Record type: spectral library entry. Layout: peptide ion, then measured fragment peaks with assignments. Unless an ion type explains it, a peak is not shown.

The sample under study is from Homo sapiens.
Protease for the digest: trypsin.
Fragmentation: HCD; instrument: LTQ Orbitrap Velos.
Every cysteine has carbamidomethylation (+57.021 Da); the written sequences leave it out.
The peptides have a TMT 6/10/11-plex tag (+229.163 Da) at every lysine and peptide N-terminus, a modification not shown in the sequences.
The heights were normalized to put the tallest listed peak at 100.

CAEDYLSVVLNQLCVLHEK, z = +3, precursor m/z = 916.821
101.071 6 Q immonium
110.071 17 H immonium
133.043 4 C(cam) immonium
136.076 31 Y immonium
159.113 3 int. SV-CO
185.165 3 int. VL-CO
187.108 4 int. SV
213.160 3 int. VL
228.134 5 int. LN
230.170 29 intact tag
232.111 6 int. CV-CO
243.109 11 int. NQ
251.150 5 int. LH
260.106 4 int. CV
267.109 4 int. HE
274.122 5 int. LC
286.176 2 int. SVV
321.692 9 y3^2
356.193 9 int. LNQ
362.206 5 a1
373.190 4 int. LCV
376.276 34 y1
390.201 13 b1
433.243 3 a2
461.238 10 b2
487.308 4 y2-H2O
505.318 45 y2
562.286 3 a3
590.281 13 b3
642.378 48 y3
705.308 100 b4
755.461 25 y4
840.376 8 a5
854.529 8 y5
868.371 70 b5
953.460 6 a6
981.455 30 b6
1014.560 12 y6
1040.492 5 a7
1050.476 54 b7-H2O
1068.487 40 b7
1127.644 5 y7
1139.560 5 a8
1149.545 15 b8-H2O
1167.555 14 b8
1266.622 9 b9
Assignment confidence: 0.99

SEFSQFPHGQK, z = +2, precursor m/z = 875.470
110.071 13 H immonium
120.081 11 F immonium
195.088 4 int. HG
207.124 12 int. PH-CO
216.098 6 int. SQ
230.170 100 intact tag
235.119 19 int. PH
289.207 11 a1
292.140 4 int. PHG
317.202 23 b1
323.147 3 int. HGQ
363.166 6 int. FSQ
376.276 31 y1
382.188 4 int. FPH
418.250 25 a2
420.199 7 int. PHGQ
428.234 3 b2-H2O
446.245 51 b2
487.307 5 y2-NH3
504.335 15 y2
561.356 65 y3
565.318 19 a3
593.313 30 b3
652.350 15 a4
662.335 10 b4-H2O
680.345 37 b4
698.415 28 y4
780.409 43 a5
790.393 16 b5-H2O
795.467 59 y5
808.404 65 b5
927.477 27 a6
942.535 7 y6
955.472 36 b6
1161.588 4 a8
1189.581 4 b8
Assignment confidence: 0.99